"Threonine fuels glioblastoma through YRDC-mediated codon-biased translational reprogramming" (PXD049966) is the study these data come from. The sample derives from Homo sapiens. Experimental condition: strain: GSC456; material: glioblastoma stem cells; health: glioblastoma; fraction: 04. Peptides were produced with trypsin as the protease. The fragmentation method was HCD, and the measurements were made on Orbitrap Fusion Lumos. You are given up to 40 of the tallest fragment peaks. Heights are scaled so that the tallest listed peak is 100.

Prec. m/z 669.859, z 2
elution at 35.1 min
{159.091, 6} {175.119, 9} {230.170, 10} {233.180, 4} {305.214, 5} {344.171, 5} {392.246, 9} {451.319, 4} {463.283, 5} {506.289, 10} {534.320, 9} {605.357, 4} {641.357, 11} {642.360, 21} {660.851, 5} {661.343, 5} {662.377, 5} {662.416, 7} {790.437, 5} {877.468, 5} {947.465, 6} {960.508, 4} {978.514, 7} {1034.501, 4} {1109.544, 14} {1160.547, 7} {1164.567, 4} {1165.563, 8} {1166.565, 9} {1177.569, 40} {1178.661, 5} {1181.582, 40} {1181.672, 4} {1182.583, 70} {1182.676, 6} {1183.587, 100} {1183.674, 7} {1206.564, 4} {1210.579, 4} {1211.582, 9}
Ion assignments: y1 = 175.12; b3 = 534.32; b1 = 392.25; b7 = 978.51; imm W = 159.09; y8 = 947.47; precursor-H2O²⁺ = 660.85; b2 = 463.28; b5 = 790.44; intact tag = 305.21; b6 = 877.47; b4 = 662.38; y2-NH3 = 344.17; precursor-NH3²⁺ = 661.34; b7-H2O = 960.51
Candidates:
- (tmtpro)-SAAQQSTWR | firm, 99%
Matched intensity: 18%; Protein match: ATP-binding cassette sub-family B member 6 (ABCB6, Q9NP58); Location: 232-240; Organism: Homo sapiens; Observed mass: 1337.703 Da